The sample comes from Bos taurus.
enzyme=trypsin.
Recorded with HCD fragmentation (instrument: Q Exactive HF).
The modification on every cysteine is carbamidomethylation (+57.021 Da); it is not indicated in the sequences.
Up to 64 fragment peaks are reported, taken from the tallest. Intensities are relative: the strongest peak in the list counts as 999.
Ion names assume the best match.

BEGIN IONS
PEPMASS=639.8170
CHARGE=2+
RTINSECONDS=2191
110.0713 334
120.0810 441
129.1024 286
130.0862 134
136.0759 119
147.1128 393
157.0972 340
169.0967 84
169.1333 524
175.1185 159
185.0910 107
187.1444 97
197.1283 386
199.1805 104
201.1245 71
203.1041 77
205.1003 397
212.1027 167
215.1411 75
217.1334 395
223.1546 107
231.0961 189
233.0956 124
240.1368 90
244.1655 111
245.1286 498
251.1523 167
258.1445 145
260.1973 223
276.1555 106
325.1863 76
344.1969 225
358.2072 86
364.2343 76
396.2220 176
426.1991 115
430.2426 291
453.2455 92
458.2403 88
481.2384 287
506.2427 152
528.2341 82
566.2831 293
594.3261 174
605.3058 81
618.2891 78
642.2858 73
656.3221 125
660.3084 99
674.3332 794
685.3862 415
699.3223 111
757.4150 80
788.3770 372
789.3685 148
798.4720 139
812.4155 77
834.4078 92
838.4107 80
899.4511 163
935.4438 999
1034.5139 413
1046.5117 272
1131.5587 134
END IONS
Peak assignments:
| m/z | ion |
|---|---|
| 147.1128 | y1 +K |
| 276.1555 | y2 +E |
| 506.2427 | y4 +TE |
| 674.3332 | y6 +PA |
| 788.3770 | y7 +N |
| 935.4438 | y8 +F |
| 1034.5139 | y9 +V |
| 1131.5587 | y10 +P |
| 566.2831 | y10²⁺ |
| 245.1286 | b2 +FP |
| 344.1969 | b3 +V |
| 605.3058 | b5 +FN |
| 129.1024 | y1-H2O |
| 130.0862 | y1-NH3 |
| 258.1445 | y2-H2O |
| 656.3221 | y6-H2O |
| 217.1334 | a2 |
| 169.0967 | int(PA) |
| 169.1333 | int(PV-CO) |
| 197.1283 | int(PV) |
| 203.1041 | int(TE-CO) |
| 212.1027 | int(NP) |
| 231.0961 | int(TE) |
| 458.2403 | int(PVFN) |
| 120.0810 | Imm-F |
Leading candidate: FPVFNPATEEK [probable]
Monoisotopic mass: 1277.6292 Da
Mass error: -7.6 ppm
Intensity explained: 56%
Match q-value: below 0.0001
Source protein: Aldehyde dehydrogenase 1A1 (ALDH1A1, P48644)
Organism: Bos taurus
Precursor neutral mass: 1277.619 Da
Residues the ladder does not order: P6-A7, T8-E9